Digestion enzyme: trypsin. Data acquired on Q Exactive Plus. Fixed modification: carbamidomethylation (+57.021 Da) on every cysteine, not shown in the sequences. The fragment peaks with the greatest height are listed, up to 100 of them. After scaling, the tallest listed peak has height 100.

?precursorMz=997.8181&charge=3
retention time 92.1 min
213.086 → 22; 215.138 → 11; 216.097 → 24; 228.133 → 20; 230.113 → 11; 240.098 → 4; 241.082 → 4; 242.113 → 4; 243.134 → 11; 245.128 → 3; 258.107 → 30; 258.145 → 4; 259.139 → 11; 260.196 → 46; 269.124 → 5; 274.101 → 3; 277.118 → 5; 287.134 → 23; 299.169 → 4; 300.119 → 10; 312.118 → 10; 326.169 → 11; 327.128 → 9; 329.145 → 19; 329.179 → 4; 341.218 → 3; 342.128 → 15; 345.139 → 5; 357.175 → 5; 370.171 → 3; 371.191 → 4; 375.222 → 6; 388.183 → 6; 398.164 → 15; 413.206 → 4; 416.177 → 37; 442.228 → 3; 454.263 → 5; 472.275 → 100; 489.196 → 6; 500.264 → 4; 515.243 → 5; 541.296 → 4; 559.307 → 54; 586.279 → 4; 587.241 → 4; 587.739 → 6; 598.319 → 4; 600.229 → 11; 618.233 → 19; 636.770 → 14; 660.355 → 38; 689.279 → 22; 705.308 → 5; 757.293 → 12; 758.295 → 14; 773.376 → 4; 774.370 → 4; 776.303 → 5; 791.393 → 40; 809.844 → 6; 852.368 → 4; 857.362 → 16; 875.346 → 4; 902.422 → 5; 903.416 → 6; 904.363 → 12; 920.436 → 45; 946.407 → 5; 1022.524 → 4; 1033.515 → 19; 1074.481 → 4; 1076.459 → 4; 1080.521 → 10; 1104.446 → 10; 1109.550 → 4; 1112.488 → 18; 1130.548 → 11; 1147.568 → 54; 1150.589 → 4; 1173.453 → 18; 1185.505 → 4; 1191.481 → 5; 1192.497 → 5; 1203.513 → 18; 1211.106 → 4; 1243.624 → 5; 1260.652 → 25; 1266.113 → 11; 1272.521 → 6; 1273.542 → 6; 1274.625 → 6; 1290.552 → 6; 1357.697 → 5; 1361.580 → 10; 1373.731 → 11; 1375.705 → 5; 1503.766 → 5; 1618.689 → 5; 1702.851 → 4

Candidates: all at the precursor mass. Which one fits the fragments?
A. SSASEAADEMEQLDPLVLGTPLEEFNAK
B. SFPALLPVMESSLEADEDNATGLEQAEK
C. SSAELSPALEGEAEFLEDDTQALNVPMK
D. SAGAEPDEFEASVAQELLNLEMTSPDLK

Answer: D, SAGAEPDEFEASVAQELLNLEMTSPDLK.

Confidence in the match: 0.90
Annotation:
mz,ion
213.086,PD internal
215.138,EL-CO internal
216.097,b3
228.133,LN internal
230.113,QE-CO internal
240.098,QE-H2O internal
243.134,EL internal
258.107,QE internal
258.145,ASV internal
259.139,a4
260.196,y2
269.124,b4-H2O
277.118,EF internal
287.134,b4
299.169,VAQ internal
300.119,SPD internal
326.169,PDL internal
329.145,AQE internal
329.179,ASVA internal
341.218,LLN internal
342.128,EPD internal
357.175,NLE internal
371.191,QEL internal
375.222,y3
388.183,a5
398.164,b5-H2O
416.177,b5
442.228,AQEL internal
454.263,y4-H2O
472.275,y4
489.196,PDEF internal
541.296,y5-H2O
559.307,y5
660.355,y6
689.279,PDEFEA internal
757.293,b8
773.376,y7-H2O
774.370,y7-NH3
791.393,y7
902.422,y8-H2O
903.416,y8-NH3
904.363,b9
920.436,y8
1033.515,y9
1104.446,b11
1109.550,y20-NH3^2
1147.568,y10
1191.481,b12
1243.624,y11-NH3
1260.652,y11
1272.521,b13-H2O
1290.552,b13
1361.580,b14
1373.731,y12
1618.689,b16